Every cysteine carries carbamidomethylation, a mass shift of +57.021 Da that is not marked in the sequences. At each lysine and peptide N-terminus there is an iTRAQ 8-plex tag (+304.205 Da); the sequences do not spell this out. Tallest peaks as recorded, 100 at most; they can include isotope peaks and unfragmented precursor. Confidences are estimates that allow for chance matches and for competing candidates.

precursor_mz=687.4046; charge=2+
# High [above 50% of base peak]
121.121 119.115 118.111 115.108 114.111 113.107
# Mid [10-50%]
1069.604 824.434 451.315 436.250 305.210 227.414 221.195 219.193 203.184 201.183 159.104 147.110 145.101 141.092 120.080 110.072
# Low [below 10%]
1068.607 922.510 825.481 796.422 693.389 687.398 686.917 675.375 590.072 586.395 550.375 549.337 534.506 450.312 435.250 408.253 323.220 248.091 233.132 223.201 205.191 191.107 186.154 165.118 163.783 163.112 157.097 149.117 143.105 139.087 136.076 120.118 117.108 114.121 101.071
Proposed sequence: MISGMVK
Match confidence: 0.95
Mods: only the fixed ones; Calculated mass: 1372.8032 Da; Precursor error: -6.2 ppm; Bonds covered: 5 of 6; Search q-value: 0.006; Order taken from the database: S3-G4
Labelled peaks: 114.111 [reporter] | 113.107 [reporter] | 119.115 [reporter] | 118.111 [reporter] | 115.108 [reporter] | 121.121 [reporter] | 436.250 [b1] | 451.315 [y1] | 305.210 [cleaved tag] | 824.434 [b5] | 549.337 [b2] | 693.389 [b4] | 408.253 [a1] | 114.121 [reporter] | 117.108 [reporter] | 120.118 [reporter] | 825.481 [y5] | 675.375 [b4-H2O]

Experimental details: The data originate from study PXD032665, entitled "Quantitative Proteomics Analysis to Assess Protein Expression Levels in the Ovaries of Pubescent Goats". Sample: Capra hircus. Proteolysis was carried out with trypsin. Mass spectrometer used: Q Exactive HF.